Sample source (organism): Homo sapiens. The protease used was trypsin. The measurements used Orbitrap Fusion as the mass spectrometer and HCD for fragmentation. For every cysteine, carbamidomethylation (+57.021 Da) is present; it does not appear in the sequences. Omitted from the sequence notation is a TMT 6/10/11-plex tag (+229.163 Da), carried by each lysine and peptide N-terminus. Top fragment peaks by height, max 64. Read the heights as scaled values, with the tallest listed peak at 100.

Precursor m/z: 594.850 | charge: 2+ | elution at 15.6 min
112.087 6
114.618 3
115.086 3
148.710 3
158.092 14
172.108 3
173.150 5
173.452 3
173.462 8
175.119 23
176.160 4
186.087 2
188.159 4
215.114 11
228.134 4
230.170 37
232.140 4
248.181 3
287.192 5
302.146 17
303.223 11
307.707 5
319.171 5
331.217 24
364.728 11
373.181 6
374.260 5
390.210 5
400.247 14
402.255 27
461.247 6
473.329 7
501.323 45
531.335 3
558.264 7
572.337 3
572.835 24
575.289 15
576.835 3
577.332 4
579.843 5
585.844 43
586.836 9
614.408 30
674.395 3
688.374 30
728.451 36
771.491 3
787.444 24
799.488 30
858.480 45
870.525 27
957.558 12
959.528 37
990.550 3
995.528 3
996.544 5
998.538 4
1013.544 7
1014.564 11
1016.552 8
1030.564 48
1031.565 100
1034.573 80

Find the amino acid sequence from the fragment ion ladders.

Precursor (2+) at m/z 594.850: neutral mass 1187.685 Da.

Reading the y ions from the C-terminus, with water plus a proton (19.018) as the start:
y1 175.119: +156.101 = R
y2 232.140: +57.021 = G
y3 319.171: +87.031 = S
y4 390.210: +71.039 = A
y5 461.247: +71.037 = A
y6 575.289: +114.042 = N
y7 688.374: +113.085 = L/I
y8 787.444: +99.070 = V
y9 858.480: +71.036 = A
The last y ion falls 330.21 short of MH+, which corresponds to T with the terminal +229.16

With a proton (1.007) as the starting point, the b ladder from the N-terminus reads:
b1 331.217: +330.210 = T with the terminal +229.16
b2 402.255: +71.038 = A
b3 501.323: +99.068 = V
b4 614.408: +113.085 = L/I
b5 728.451: +114.043 = N
b6 799.488: +71.037 = A
b7 870.525: +71.037 = A
b8 957.558: +87.033 = S
Remainder from the last b ion to MH+ minus water: 213.12 = a gap, perhaps G + R, or N + V

The peptide assignment is TAVINAASGR, for which the calculated mass is 1187.683 Da. Telling L from I takes more than these masses.

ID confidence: secure
Matched peaks:
175.119: y1
232.140: y2
319.171: y3
390.210: y4
461.247: y5
575.289: y6
688.374: y7
787.444: y8
858.480: y9
331.217: b1
402.255: b2
501.323: b3
614.408: b4
728.451: b5
799.488: b6
870.525: b7
957.558: b8
158.092: y1-NH3
215.114: y2-NH3
302.146: y3-NH3
373.181: y4-NH3
558.264: y6-NH3
303.223: a1
374.260: a2
473.329: a3
771.491: a6
585.844: precursor-H2O(2+)
186.087: internal NA
228.134: internal IN
112.087: immonium R-NH3
230.170: tag ion